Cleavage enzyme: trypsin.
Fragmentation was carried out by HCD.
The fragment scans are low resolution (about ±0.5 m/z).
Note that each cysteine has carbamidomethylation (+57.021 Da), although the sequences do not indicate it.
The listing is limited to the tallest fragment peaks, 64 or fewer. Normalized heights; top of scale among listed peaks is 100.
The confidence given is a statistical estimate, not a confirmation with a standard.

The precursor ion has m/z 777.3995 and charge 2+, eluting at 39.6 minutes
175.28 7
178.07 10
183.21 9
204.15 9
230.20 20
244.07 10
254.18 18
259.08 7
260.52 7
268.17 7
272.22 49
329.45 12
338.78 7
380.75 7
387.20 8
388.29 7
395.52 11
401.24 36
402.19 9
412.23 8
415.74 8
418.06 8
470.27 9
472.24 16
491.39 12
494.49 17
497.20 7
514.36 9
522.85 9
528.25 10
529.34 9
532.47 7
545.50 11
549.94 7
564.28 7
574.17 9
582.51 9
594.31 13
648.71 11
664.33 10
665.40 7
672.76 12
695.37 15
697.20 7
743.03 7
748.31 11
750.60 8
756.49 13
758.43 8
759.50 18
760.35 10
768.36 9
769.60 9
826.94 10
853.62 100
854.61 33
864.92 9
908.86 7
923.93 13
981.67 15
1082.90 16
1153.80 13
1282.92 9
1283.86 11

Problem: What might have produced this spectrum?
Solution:
1. [Acetyl]-TQEATKPNIQEPR, probability 99%

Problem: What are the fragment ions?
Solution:
y1: 175.28
a2: 244.07
b2-H2O or y2-H2O: 254.18
y2 or b2: 272.22
y3 or b3: 401.24
b4: 472.24
y8²⁺: 491.39
y6: 756.49
p-H2O²⁺: 768.36
y7: 853.62
y7 iso1: 854.61
y8: 981.67
y9: 1082.90
y10 or b10: 1153.80
y11 or b11: 1282.92

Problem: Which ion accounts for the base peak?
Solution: m/z 853.62 corresponds to y7, i.e. the last 7 residues (PNIQEPR), charge 1+.